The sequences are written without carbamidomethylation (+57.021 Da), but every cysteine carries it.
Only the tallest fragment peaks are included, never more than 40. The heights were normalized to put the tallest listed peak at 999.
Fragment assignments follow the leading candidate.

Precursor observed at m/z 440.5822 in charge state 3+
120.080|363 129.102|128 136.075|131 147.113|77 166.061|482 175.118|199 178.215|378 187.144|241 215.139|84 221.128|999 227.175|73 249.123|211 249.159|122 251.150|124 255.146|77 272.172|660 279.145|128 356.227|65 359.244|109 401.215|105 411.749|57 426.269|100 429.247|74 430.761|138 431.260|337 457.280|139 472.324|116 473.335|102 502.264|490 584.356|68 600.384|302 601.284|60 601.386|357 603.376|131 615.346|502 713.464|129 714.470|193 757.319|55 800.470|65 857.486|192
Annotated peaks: {"y1": 175.118, "y2": 272.172, "y3": 401.215, "y4": 502.264, "y5": 615.346, "y6": 857.486, "y6²⁺": 429.247, "b2": 249.123, "y2-NH3": 255.146, "b6-H2O": 800.470, "a2": 221.128, "int. TL-CO": 187.144, "int. TL": 215.139, "int. TLK[GG]": 457.280, "immonium F": 120.080}
Best candidate: TFTLK[GG]LTEPR, confident
Modifications: a diglycine remnant of ubiquitin on K5 | Molecular formula: C59H98N16O18 | Precursor mass error: +0.2 ppm | Matched intensity: 53% | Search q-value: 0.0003 | Protein: PDZ domain-containing protein GIPC1 (GIPC1, O14908)

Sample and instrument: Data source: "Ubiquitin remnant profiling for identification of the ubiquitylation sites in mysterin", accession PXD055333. The sample was prepared from Homo sapiens. The sample: strain: HEK293T; material: cells; genotype: mysterin RZ finger mutant (H4509A) overexpression; extract: K-ε-GG ubiquitin remnant peptide enrichment. Proteins were digested with trypsin. Fragmentation by HCD; spectra measured on Orbitrap Fusion Lumos.